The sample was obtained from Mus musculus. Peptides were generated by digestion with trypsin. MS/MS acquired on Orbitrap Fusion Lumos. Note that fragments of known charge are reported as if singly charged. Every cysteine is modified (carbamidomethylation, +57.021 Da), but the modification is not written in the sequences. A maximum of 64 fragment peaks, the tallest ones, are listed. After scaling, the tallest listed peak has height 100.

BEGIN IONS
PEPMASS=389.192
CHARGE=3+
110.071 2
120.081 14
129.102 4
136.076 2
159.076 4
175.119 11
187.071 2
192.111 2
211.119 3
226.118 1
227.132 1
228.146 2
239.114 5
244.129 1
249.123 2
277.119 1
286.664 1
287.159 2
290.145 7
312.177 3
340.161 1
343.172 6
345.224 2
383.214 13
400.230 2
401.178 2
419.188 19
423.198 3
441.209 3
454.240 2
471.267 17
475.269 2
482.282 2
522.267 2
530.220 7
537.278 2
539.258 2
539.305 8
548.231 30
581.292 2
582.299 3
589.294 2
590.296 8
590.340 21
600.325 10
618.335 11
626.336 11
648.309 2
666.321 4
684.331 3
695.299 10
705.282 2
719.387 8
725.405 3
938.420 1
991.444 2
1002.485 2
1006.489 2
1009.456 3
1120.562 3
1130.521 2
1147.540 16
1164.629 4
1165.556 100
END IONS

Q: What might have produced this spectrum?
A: {"ARDKFEEDR": "99%"}

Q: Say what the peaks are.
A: 1165.556 precursor, 548.231 y4, 590.340 a5, 419.188 y3, 471.267 b4, 120.081 immonium F, 618.335 b5, 175.119 y1, 600.325 b5-18, 695.299 y5, 530.220 y4-18, 290.145 y2, 343.172 b3, 211.119 b2-17, 401.178 y3-18, 991.444 b8, 400.230 internal-RDK, 454.240 b4-17, 228.146 b2, 938.420 y7, 227.132 b4-18^2+

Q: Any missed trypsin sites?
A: 2, after R2 and K4.